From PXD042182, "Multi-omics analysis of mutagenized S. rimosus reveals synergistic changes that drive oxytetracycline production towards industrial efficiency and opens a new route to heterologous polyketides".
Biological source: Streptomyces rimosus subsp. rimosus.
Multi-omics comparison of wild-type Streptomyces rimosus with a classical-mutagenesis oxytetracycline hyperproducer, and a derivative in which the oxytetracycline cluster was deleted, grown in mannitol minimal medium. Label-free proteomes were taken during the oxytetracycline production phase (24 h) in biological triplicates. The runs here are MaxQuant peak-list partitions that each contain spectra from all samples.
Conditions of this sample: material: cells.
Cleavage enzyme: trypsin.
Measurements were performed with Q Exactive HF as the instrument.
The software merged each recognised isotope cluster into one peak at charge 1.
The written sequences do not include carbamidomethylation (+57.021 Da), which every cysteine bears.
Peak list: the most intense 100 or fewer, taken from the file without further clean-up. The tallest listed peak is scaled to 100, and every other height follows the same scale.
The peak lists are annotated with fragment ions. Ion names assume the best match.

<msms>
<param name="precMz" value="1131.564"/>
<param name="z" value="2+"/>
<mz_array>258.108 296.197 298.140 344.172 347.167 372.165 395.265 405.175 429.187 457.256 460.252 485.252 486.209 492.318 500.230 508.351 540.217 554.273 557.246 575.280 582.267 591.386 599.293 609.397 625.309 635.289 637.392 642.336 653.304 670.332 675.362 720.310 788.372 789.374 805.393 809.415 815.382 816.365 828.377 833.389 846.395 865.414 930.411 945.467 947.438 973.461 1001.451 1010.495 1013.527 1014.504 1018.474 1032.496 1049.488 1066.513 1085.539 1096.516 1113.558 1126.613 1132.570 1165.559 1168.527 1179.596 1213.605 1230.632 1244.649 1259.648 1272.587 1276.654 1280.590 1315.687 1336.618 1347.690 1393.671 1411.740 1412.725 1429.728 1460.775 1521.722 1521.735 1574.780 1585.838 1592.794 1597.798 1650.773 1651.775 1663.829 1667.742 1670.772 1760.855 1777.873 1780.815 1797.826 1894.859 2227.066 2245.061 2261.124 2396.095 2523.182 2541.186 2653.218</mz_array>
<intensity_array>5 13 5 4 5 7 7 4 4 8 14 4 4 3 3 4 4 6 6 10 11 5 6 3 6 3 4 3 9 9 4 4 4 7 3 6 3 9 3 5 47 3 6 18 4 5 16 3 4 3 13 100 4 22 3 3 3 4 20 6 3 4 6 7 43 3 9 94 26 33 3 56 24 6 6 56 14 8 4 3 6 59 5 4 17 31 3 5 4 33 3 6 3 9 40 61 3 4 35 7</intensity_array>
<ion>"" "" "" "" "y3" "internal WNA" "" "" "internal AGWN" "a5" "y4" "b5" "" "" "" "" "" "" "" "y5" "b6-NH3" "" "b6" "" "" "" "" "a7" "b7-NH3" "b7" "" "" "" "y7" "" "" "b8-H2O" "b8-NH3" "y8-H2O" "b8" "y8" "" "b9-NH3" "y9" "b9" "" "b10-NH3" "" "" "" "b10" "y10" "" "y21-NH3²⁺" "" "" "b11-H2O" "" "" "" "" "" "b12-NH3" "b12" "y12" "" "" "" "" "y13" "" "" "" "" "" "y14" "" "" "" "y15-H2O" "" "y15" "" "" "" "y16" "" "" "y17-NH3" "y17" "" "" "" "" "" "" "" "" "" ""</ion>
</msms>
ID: IGAGWNAYNALVSVGDVDLDGR (prob. 99%)
Modified residues: none | Chemical formula: C99H152N28O33 | Theoretical neutral mass: 2261.1077 Da | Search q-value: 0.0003 | Organism: Streptomyces rimosus | Measured neutral mass: 2261.113 Da | Order not fixed by the main ion series: I1-W5, L11-V12, D16-V17, D20-R22